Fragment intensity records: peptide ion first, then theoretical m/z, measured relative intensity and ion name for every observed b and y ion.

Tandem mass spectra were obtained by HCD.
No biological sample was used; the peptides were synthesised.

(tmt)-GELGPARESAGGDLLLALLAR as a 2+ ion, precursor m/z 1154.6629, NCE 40
175.119	46	y1
246.156	9	y2
287.192	9	b1
359.240	7	y3
416.234	37	b2
472.324	7	y4
529.318	18	b3
543.361	9	y5
586.340	18	b4
599.325	1	b10(2+)
656.346	1	b12(2+)
656.445	6	y6
683.393	3	b5
713.860	100	b13(2+)
754.430	9	b6
769.529	2	y7
770.402	50	b14(2+)
777.952	2	y15(2+)
826.944	82	b15(2+)
861.997	4	y17(2+)
882.614	61	y8
883.486	58	b16(2+)
890.507	5	y18(2+)
910.531	7	b7
919.004	60	b17(2+)
947.049	18	y19(2+)
975.547	13	b18(2+)
997.640	2	y9
1011.571	9	y20(2+)
1032.089	4	b19(2+)
1039.573	4	b8
1054.662	3	y10
1067.607	6	b20(2+)
1111.683	10	y11
1126.605	2	b9
1182.720	7	y12
1269.753	16	y13
1311.685	2	b12
1398.795	12	y14
1426.712	34	b13
1539.797	3	b14
1652.880	3	b15

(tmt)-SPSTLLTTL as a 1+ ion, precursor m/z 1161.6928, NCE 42
233.150	3	y2
317.202	100	b1
414.255	2	b2
501.287	37	b3
602.335	66	b4
715.419	23	b5
828.503	6	b6

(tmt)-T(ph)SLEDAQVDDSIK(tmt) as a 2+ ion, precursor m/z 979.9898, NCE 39
376.276	100	y1
411.184	13	b1
489.360	20	y2
498.216	3	b2
576.392	83	y3
691.419	36	y4
740.343	7	b4
806.446	21	y5
855.370	11	b5
905.514	14	y6
1033.573	6	y7
1104.610	24	y8
1219.637	8	y9
1268.561	3	b9

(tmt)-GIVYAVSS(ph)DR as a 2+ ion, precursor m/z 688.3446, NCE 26
175.119	100	y1
287.192	17	b1
290.146	53	y2
400.276	37	b2
499.344	43	b3
662.407	35	b4
733.445	49	b5
832.513	52	b6
919.545	7	b7

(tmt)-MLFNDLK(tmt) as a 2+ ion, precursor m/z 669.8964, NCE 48
361.211	100	b1
376.276	33	y1
474.295	32	b2
489.360	30	y2
604.387	5	y3
621.363	8	b3
718.430	4	y4
735.406	5	b4
850.433	15	b5
865.498	3	y5
978.582	1	y6

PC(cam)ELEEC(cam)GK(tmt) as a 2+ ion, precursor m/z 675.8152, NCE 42
258.091	93	b2
376.276	65	y1
387.133	65	b3
433.297	58	y2
593.328	100	y3
722.370	34	y4
851.413	32	y5
964.497	17	y6
1093.540	9	y7

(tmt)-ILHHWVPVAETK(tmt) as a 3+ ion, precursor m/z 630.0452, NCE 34
297.202	1	b3(2+)
343.254	9	b1
365.732	73	b4(2+)
376.276	13	y1
437.266	18	y6(2+)
456.338	12	b2
458.771	60	b5(2+)
477.323	17	y2
486.800	2	y7(2+)
508.306	50	b6(2+)
556.832	2	b7(2+)
593.397	57	b3
606.366	15	y3
677.403	33	y4
730.456	23	b4
776.472	9	y5
873.524	100	y6
916.535	7	b5
972.593	11	y7
1015.604	6	b6
1158.672	2	y8

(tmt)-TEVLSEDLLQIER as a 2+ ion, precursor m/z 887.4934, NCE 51
175.119	60	y1
304.162	7	y2
331.218	39	b1
417.246	5	y3
460.260	100	b2
545.304	2	y4
559.329	53	b3
658.388	3	y5
672.413	25	b4
759.445	9	b5
771.472	9	y6
886.499	1	y7
888.488	4	b6
1003.515	27	b7